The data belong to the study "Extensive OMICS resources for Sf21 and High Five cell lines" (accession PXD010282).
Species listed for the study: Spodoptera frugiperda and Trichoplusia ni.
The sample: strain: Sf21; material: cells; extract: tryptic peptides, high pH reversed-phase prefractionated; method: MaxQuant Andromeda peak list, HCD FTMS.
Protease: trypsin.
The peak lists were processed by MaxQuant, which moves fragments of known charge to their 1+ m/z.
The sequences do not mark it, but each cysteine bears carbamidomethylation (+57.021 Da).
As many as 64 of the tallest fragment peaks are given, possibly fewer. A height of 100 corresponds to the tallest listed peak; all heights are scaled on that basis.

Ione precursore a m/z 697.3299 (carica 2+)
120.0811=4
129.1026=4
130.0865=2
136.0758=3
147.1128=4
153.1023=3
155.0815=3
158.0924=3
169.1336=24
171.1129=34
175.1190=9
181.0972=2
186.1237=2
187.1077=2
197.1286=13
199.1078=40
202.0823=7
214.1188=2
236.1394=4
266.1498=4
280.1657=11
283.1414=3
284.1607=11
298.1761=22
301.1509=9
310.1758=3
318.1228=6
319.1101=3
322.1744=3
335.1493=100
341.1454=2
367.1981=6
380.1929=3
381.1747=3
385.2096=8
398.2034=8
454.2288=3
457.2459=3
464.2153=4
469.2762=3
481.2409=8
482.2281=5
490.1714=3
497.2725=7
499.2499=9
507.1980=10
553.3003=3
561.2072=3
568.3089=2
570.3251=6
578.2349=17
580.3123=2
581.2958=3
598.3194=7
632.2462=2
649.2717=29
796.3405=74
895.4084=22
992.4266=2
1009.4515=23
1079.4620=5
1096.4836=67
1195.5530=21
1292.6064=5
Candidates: {"TPVSNVFAAGDCR": "confident"}
Modifications: only the fixed ones | Elemental formula: C58H92N18O20S | Mass error: -0.3 ppm | Explained intensity: 92% | Backbone bonds with an ion: 11 of 12 | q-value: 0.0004 | Precursor neutral mass: 1392.645 Da | Order taken from the database: G10-D11
Peak assignments: [(120.0811, "F immonium"), (158.0924, "y1-NH3"), (169.1336, "int. PV-CO"), (171.1129, "a2"), (175.1190, "y1"), (181.0972, "b2-H2O"), (186.1237, "int. NV-CO"), (187.1077, "int. VS"), (197.1286, "int. PV"), (199.1078, "b2"), (202.0823, "int. SN"), (214.1188, "int. NV"), (266.1498, "int. PVS-H2O"), (280.1657, "b3-H2O"), (283.1414, "int. VSN-H2O"), (284.1607, "int. PVS"), (298.1761, "b3"), (301.1509, "int. VSN"), (318.1228, "y2-NH3"), (335.1493, "y2"), (367.1981, "b4-H2O"), (385.2096, "b4"), (398.2034, "int. PVSN"), (481.2409, "b5-H2O"), (482.2281, "b5-NH3"), (490.1714, "y4-NH3"), (497.2725, "int. PVSNV"), (499.2499, "b5"), (507.1980, "y4"), (561.2072, "y5-NH3"), (570.3251, "a6"), (578.2349, "y5"), (580.3123, "b6-H2O"), (581.2958, "b6-NH3"), (598.3194, "b6"), (632.2462, "y6-NH3"), (649.2717, "y6"), (796.3405, "y7"), (895.4084, "y8"), (992.4266, "y9-NH3"), (1009.4515, "y9"), (1079.4620, "y10-NH3"), (1096.4836, "y10"), (1195.5530, "y11"), (1292.6064, "y12")]